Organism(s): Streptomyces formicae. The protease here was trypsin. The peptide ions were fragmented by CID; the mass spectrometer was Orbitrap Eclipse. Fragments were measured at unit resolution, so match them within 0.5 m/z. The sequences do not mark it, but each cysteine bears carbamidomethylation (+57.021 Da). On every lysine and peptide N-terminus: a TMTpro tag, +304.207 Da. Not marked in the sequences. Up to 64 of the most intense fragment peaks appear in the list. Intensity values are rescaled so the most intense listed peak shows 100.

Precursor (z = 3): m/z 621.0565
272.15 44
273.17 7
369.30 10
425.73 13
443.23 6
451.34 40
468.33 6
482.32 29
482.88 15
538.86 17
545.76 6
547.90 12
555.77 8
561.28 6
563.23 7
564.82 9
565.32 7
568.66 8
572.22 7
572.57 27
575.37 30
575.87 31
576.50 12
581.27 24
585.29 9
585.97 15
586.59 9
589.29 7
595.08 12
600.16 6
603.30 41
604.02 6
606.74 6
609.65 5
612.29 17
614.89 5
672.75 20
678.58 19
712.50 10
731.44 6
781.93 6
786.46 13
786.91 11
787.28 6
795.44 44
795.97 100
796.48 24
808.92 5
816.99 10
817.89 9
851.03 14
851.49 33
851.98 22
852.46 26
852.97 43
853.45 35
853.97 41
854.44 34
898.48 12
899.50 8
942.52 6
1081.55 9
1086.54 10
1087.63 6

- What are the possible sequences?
  KLIWPLTEPR (confidence 0.99)

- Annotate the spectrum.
  b(8)^2 795.97, y(2) 272.15, b(4)^2 575.87, b(3)^2 482.32, b(8)-H2O^2 786.46, b(2)^2 425.73, y(7) 898.48, y(6) 712.50, b(1)^2 369.30, y(7) isotope 899.50

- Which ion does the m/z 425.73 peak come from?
  You are looking at b(2)^2 at m/z 425.73, which corresponds to the first 2 residues (KL), charge 2+.

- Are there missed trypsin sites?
  1 altogether: after K1.

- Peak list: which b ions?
  b1, b2, b3, b4 and b8.

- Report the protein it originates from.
  Putative integral membrane protein (KY5_3827, A0A291QBL3), residues 214 to 223.